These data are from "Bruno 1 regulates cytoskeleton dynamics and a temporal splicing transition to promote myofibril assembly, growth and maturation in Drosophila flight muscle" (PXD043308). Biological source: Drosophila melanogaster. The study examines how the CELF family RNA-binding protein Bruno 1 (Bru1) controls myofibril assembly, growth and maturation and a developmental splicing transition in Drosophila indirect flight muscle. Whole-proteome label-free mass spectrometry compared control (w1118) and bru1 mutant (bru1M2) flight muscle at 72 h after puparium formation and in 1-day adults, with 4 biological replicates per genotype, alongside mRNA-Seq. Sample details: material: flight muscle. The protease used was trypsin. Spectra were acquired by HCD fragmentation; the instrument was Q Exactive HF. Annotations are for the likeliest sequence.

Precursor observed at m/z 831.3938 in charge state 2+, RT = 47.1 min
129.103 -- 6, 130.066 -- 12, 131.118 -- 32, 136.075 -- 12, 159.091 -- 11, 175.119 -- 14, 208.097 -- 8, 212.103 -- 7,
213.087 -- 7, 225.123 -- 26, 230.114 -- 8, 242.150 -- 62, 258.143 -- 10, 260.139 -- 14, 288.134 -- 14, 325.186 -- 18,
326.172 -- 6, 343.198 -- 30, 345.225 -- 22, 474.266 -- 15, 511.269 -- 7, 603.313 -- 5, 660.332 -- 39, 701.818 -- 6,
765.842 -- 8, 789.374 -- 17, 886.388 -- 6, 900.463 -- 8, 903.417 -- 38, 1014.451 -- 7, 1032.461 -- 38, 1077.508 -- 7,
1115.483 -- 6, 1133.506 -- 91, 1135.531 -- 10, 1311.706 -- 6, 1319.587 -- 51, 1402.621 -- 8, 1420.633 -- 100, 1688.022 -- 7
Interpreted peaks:
175.119 → y1
345.225 → y3
474.266 → y4
603.313 → y5
660.332 → y6
789.374 → y7
903.417 → y8
1032.461 → y9
1133.506 → y10
1319.587 → y11
1420.633 → y12
242.150 → b2
343.198 → b3
886.388 → y8-NH3
1014.451 → y9-H2O
1402.621 → y12-H2O
701.818 → y12-H2O²⁺
765.842 → y13-H2O²⁺
225.123 → b2-NH3
325.186 → b3-H2O
326.172 → b3-NH3
511.269 → b4-H2O
212.103 → internal QT-H2O
230.114 → internal QT
260.139 → internal TW-CO
288.134 → internal TW
159.091 → imm W
Peptide: IQTWTENEGEEGLR [confident]
PTMs: none; Chemical formula: C70H108N20O27; Theoretical neutral mass: 1660.7693 Da; Explained intensity: 84%; Backbone bonds with an ion: 11 of 13; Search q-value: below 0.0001; Neutral mass: 1660.773 Da; Order not fixed by the main ion series: I1-Q2, G12-L13